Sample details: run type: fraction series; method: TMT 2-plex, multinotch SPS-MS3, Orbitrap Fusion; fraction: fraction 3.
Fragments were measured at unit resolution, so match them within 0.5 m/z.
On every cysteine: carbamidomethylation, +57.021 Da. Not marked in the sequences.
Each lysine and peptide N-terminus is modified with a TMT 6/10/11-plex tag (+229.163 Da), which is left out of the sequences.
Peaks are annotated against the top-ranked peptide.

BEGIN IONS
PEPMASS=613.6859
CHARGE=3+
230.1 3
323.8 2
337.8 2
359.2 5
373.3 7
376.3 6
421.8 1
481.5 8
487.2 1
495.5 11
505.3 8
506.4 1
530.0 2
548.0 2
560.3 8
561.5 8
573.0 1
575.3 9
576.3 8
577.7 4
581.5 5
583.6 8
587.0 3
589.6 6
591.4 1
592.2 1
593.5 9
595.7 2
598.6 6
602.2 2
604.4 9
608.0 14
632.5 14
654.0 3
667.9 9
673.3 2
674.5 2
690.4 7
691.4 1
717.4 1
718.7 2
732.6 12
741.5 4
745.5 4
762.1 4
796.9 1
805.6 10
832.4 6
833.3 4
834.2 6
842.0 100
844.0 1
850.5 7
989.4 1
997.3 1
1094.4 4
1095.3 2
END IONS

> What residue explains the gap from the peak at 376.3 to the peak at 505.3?
The spacing comes out at 129.0. That corresponds to glutamate (E), residue mass 129.0.

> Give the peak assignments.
[(632.5, "b7^2"), (608.0, "parent-H2O^3"), (732.6, "b9^2"), (495.5, "b5^2"), (667.9, "b8^2"), (575.3, "b6^2"), (576.3, "y3"), (505.3, "y2"), (373.3, "b3^2"), (690.4, "y4"), (850.5, "y5"), (832.4, "y5-H2O"), (376.3, "y1"), (359.2, "y1-NH3"), (762.1, "y9^2"), (833.3, "y5-H2O M+1"), (745.5, "b3"), (674.5, "b2"), (337.8, "b2^2"), (548.0, "y7^2"), (691.4, "y4 M+1"), (506.4, "y2 M+1")]

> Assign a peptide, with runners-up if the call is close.
SKAPFCNAEK (firm, 99%)

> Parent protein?
Uncharacterized protein YLR407W (YLR407W, Q06070), residues 136 to 145.

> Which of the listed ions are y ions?
y1, y2, y3, y4, y5, y7 and y9.